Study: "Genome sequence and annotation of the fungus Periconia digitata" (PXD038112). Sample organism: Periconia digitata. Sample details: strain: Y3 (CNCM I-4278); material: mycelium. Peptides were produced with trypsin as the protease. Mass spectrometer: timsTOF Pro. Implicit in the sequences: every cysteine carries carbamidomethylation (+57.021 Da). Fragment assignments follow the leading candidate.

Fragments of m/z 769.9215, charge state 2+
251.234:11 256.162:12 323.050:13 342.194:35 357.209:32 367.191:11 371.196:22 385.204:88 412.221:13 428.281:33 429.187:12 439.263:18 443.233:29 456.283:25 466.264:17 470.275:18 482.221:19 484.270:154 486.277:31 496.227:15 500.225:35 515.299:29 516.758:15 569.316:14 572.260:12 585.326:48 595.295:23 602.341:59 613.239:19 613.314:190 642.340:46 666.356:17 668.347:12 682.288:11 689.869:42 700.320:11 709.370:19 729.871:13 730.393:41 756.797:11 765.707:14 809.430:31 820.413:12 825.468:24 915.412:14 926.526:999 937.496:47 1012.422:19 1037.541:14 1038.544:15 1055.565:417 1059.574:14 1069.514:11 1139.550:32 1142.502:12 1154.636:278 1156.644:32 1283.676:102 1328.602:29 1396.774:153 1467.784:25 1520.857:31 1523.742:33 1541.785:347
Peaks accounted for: y4 = 428.281, y6 +SS = 602.341, y7 +Q = 730.393, y9 +PV = 926.526, y10 +E = 1055.565, y11 +V = 1154.636, y12 +E = 1283.676, y12^2 = 642.340, y13 +L = 1396.774, y14 +A = 1467.784, b3 +AAL = 256.162, b4 +E = 385.204, b5 +V = 484.270, b6 +E = 613.314, b8 +PV = 809.430, b9 +Q = 937.496, y6-NH3 = 585.326, y10-H2O = 1037.541, y10-NH3 = 1038.544, y11-NH3^2 = 569.316, y13-H2O^2 = 689.869, b4-H2O = 367.191, b5-H2O = 466.264, b6-H2O = 595.295, a4 = 357.209
Peptide: AALEVEPVQSSAPIK [almost certain, 99%]
Elemental formula: C68H115N17O23
Mass error: -4.4 ppm
Bonds covered: 9 of 14
Protein: RNA binding protein (PDIGIT_LOCUS2587, A0A9W4U8F2)
Residues: 173-187
Neutral mass: 1537.828 Da
Peptide ends: one end was not made by the enzyme
Order not shown by the fragments: P7-V8, A12-K15